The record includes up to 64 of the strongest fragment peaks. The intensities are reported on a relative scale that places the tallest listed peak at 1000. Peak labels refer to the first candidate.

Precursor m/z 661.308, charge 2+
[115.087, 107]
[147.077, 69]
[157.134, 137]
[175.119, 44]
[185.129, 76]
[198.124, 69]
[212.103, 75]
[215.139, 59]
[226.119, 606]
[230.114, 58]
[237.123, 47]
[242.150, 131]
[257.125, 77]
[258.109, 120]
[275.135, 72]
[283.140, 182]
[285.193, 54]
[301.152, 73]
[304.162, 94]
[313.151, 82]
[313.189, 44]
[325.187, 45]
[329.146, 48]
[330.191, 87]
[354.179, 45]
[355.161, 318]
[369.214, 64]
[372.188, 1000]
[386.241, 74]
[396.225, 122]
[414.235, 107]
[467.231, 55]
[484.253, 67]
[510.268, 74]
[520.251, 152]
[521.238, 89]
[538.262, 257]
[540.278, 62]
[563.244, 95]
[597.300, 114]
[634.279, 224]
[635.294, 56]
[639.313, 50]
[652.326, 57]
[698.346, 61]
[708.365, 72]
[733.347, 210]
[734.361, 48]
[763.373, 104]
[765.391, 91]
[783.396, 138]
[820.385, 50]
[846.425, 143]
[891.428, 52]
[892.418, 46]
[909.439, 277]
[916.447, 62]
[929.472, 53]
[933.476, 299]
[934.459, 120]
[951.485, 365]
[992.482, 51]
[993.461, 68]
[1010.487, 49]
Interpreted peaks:
y1: 175.119
y2: 304.162
y5: 563.244
y6: 634.279
y7: 733.347
y8: 846.425
y9: 993.461
b3: 258.109
b4: 329.146
y9-CH4SO: 929.472
a3: 230.114
a4: 301.152
Proposed sequence: DAAAM(+15.99)LVAGSDER (90%)
Modified residues: oxidation on M5 | Molecular formula: C52H88N16O22S | Explained intensity: 16% | Species: Mycobacterium tuberculosis | Observed mass: 1320.601 Da | Residues whose order the peaks leave open: D1-A3, G9-D11
Likely co-fragmented peptide: ALGATPNTGPAPQGA [z=2] - y2 147.077, b2 185.129, b3 242.150, y3 275.135, b4 313.189, y4 372.188, b5 414.235, y6 540.278, y7 597.300, y8 698.346, b9 783.396, y10 909.439, b11 951.485, y11 1010.487

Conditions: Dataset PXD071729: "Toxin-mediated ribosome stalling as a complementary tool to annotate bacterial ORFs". Derived from Mycobacterium tuberculosis H37Rv. The digestion used trypsin. MS used: Orbitrap Eclipse.